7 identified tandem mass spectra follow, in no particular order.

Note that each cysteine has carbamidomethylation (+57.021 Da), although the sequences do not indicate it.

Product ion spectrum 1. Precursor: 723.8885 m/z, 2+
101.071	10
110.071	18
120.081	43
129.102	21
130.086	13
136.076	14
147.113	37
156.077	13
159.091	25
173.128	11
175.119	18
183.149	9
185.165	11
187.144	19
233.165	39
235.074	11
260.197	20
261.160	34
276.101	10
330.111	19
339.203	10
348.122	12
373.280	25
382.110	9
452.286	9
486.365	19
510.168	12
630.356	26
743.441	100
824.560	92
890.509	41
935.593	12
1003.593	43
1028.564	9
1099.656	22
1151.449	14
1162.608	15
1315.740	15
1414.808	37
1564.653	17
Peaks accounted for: y1 +K = 147.113, y2 +L = 260.197, y3 +L = 373.280, y4 +I = 486.365, y7 +PQI = 824.560, y9 +M(ox)Q = 1099.656, b3 +(ac)-ASM(ox) = 348.122, y1-18 = 129.102, y1-17 = 130.086, y8-17 = 935.593, b3-18 = 330.111, internal-PQI = 339.203, internal-SM(ox)M(ox) = 382.110, internal-PQII = 452.286, internal-SM(ox)M(ox)Q = 510.168, imm(Q) = 101.071
Peptide matches: {"(ac)-ASM(ox)M(ox)QPQIILLK": "99%"}
Monoisotopic mass: 1445.7622 Da

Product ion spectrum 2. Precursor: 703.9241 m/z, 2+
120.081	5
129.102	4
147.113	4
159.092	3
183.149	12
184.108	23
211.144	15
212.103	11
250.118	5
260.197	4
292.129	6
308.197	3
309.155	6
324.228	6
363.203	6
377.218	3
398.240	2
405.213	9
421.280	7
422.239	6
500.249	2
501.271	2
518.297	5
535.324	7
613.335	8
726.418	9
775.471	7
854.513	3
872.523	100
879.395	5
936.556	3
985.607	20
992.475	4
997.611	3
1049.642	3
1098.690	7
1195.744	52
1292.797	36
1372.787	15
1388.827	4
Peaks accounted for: y1 +K = 147.113, y2 +L = 260.197, y7 = 775.471, y8 +P = 872.523, y9 +L = 985.607, y10 +I = 1098.690, y11 +P = 1195.744, y12 +P = 1292.797, b2 +NP = 212.103, b3 +P = 309.155, b4 +I = 422.239, b5 +L = 535.324, y1-18 = 129.102, y8-18 = 854.513, b3-17 = 292.129, b4-17 = 405.213, b5-17 = 518.297, a2 = 184.108, internal-PI-28 = 183.149, internal-PI = 211.144, internal-PPI = 308.197, internal-PIL = 324.228, internal-PPIL = 421.280, internal-PPFSA = 500.249, internal-PPFSAI = 613.335, imm(F) = 120.081
Peptide matches: {"NPPILPPFSAILK": "99%"}
Monoisotopic mass: 1405.8333 Da

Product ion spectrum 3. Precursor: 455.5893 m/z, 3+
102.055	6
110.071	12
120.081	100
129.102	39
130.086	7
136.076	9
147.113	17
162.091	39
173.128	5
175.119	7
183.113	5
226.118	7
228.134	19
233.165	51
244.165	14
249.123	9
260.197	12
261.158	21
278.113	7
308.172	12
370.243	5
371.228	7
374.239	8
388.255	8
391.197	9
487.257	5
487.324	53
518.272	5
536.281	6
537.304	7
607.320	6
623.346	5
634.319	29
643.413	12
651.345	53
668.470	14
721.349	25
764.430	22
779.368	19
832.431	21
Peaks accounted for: y1 +K = 147.113, y2 +L = 260.197, y3 +Q = 388.255, y4 +V = 487.324, y4^2 = 244.165, y6 +GV = 643.413, b3 +LGH = 308.172, b5 +ID = 536.281, b6 +A = 607.320, b8 +DG = 779.368, y1-18 = 129.102, y1-17 = 130.086, y3-18 = 370.243, y3-17 = 371.228, b5-18 = 518.272, imm(H) = 110.071
Peptide matches: {"LGHIDADGVVQLK": "99%"}
Monoisotopic mass: 1363.7460 Da

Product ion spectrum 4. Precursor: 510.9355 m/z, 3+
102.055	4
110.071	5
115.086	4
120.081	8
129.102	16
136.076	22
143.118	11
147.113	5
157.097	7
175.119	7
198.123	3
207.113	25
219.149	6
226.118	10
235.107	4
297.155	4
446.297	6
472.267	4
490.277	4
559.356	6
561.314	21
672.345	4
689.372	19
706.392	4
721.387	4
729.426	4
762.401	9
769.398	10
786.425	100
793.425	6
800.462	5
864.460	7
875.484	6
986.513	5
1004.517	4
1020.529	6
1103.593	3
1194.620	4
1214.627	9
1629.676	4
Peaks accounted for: y1 +K = 147.113, y6 = 762.401, y7 +L = 875.484, y8 +E = 1004.517, y9 +V = 1103.593, b7 = 769.398, y1-18 = 129.102, y8-18 = 986.513, y10-17 = 1214.627, a1 = 102.055
Peptide matches: {"EGLQVELTEEQKK": "90%"}
Monoisotopic mass: 1529.7937 Da

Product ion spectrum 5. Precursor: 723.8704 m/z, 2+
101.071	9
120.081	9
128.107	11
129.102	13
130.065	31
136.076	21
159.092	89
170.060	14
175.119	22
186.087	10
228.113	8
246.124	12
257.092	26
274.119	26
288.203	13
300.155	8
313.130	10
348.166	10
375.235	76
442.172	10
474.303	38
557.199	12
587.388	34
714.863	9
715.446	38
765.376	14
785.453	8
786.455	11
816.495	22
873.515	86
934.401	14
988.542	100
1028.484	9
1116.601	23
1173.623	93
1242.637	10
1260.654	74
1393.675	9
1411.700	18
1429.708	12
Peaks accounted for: y1 +R = 175.119, y2 +L = 288.203, y3 +S = 375.235, y4 +V = 474.303, y5 +L = 587.388, y6 +Q = 715.446, y7 +T = 816.495, y8 +G = 873.515, y9 +D = 988.542, y10 +Q = 1116.601, y11 +G = 1173.623, y12 +S = 1260.654, b2 +WS = 274.119, y12-18 = 1242.637, b3-18 = 313.130, b4-17 = 442.172, b5-17 = 557.199, a2 = 246.124, p-18^2 = 714.863, internal-GQ = 186.087, imm(Q) = 101.071, imm(W) = 159.092
Peptide matches: {"WSGQDGTQLVSLR": "99%"}
Monoisotopic mass: 1445.7263 Da

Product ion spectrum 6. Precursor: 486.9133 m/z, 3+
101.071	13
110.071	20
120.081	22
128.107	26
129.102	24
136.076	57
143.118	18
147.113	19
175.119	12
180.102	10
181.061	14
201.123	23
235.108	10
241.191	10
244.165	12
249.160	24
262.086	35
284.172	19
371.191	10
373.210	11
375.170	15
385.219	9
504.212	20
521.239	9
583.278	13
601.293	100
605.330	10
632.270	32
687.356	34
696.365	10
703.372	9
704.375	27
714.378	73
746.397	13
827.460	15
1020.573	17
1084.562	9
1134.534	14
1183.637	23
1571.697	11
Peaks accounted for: y1 +K = 147.113, y2 +H = 284.172, y3 +T = 385.219, y5 +DT = 601.293, y6 +I = 714.378, y7 +I = 827.460, y9 +EQ = 1084.562, b2 +NM(ox) = 262.086, b3 +I = 375.170, b4 +E = 504.212, b5 +Q = 632.270, y1-18 = 129.102, y5-18 = 583.278, y6-18 = 696.365, internal-IEQ = 371.191, imm(Q) = 101.071, imm(H) = 110.071
Peptide matches: {"NM(ox)IEQIIDTTHK": "99%"}
Monoisotopic mass: 1457.7184 Da

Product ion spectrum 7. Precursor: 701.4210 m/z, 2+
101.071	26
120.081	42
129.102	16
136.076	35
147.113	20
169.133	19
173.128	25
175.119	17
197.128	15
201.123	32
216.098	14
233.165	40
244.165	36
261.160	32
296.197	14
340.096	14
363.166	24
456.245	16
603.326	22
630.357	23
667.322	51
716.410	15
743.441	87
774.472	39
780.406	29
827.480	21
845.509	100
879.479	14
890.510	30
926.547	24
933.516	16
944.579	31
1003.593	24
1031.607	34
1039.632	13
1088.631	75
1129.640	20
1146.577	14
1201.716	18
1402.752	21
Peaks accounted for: y1 +K = 147.113, y7 = 774.472, y8 +A = 845.509, y9 +V = 944.579, y10 +S = 1031.607, y11 +G = 1088.631, y12 +L = 1201.716, b2 +LS = 201.123, y1-18 = 129.102, b3-18 = 296.197, a2 = 173.128
Peptide matches: {"LSLGSVATVNSLIK": "99%"}
Monoisotopic mass: 1400.8239 Da

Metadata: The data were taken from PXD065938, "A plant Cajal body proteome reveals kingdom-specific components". Species: Nicotiana benthamiana. Proteolysis: trypsin. Processing: isotope clusters collapsed and converted to charge 1; other peaks left as measured.